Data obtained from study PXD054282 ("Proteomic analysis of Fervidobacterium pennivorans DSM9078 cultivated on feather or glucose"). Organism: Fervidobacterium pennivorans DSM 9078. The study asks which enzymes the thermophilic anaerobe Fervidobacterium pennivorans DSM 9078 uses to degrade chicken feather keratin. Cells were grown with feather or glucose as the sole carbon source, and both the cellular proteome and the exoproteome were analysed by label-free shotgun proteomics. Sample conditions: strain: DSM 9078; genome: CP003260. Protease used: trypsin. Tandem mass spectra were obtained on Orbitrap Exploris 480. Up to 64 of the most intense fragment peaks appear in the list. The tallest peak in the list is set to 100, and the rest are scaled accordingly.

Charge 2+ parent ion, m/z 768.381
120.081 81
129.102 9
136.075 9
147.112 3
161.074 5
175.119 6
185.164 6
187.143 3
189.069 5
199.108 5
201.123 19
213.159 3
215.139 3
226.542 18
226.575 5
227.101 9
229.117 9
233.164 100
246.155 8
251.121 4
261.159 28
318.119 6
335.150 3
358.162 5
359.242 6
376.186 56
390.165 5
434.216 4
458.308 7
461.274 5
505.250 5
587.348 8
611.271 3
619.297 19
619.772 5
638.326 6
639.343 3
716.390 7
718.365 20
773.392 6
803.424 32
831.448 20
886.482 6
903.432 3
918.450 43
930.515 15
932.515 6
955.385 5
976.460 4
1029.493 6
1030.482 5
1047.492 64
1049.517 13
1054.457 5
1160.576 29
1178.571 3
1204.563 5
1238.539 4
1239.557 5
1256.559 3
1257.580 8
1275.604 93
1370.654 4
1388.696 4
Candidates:
1. FIDIEDSEEVLRA | firm
PTMs: none | Calculated mass: 1534.7515 Da | Backbone bonds with an ion: 11 of 12 | Protein match: ClpP class periplasmic serine protease (Ferpe_1168, H9UCM2) | Observed mass: 1534.747 Da
Peak assignments: 246.155 y2, 359.242 y3, 458.308 y4, 587.348 y5, 716.390 y6, 803.424 y7, 918.450 y8, 1047.492 y9, 1160.576 y10, 1275.604 y11, 1388.696 y12, 261.159 b2, 376.186 b3, 233.164 a2, 185.164 internal VL-CO, 201.123 internal ID-CO, 213.159 internal VL, 229.117 internal ID, 358.162 internal DIE, 120.081 immonium F